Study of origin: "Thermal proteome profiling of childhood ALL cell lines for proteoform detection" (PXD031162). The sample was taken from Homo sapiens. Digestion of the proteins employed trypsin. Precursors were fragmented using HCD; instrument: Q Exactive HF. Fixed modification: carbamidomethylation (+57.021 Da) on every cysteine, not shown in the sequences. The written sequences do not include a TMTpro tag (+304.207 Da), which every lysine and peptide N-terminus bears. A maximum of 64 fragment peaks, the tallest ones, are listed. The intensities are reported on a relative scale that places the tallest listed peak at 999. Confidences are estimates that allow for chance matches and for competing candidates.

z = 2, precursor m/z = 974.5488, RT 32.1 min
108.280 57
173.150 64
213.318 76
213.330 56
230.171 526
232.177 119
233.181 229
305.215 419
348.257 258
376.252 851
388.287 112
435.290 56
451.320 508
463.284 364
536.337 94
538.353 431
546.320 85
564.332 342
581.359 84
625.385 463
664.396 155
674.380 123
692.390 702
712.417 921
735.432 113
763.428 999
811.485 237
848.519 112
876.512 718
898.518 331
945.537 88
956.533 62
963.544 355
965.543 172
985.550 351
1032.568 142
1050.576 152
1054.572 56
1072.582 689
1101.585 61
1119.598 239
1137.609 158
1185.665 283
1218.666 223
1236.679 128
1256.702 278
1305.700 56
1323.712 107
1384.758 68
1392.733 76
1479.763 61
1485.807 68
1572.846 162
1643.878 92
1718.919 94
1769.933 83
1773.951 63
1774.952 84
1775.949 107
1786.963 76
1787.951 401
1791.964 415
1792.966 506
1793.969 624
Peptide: ASTQALSSSVSSSK
Conf.: 99%
Modifications: only the fixed ones | Formula: C69[13C]14H144N18[15N]4O30 | Theoretical neutral mass: 1947.0770 Da | Precursor error: +3.1 ppm | Matched intensity: 75% | Cleavages seen: 13 of 13 | Protein's organism: Homo sapiens | Precursor neutral mass: 1947.083 Da | Termini: one end was not made by the enzyme
Peak identities: intact tag at 305.215 | a1 at 348.257 | b1 at 376.252 | a2 at 435.290 | y1 at 451.320 | b2 at 463.284 | a3 at 536.337 | y2 at 538.353 | b3-H2O at 546.320 | b3 at 564.332 | y3 at 625.385 | a4 at 664.396 | b4-H2O at 674.380 | b4 at 692.390 | y4 at 712.417 | a5 at 735.432 | b5 at 763.428 | y5 at 811.485 | a6 at 848.519 | b6 at 876.512 | y6 at 898.518 | b7-H2O at 945.537 | b7 at 963.544 | precursor-H2O^2+ at 965.543 | y7 at 985.550 | b8-H2O at 1032.568 | b8 at 1050.576 | y8-H2O at 1054.572 | y8 at 1072.582 | b9-H2O at 1119.598 | b9 at 1137.609 | y9 at 1185.665 | b10-H2O at 1218.666 | b10 at 1236.679 | y10 at 1256.702 | b11-H2O at 1305.700 | b11 at 1323.712 | y11 at 1384.758 | b12-H2O at 1392.733 | b13-H2O at 1479.763 | y12 at 1485.807 | y13 at 1572.846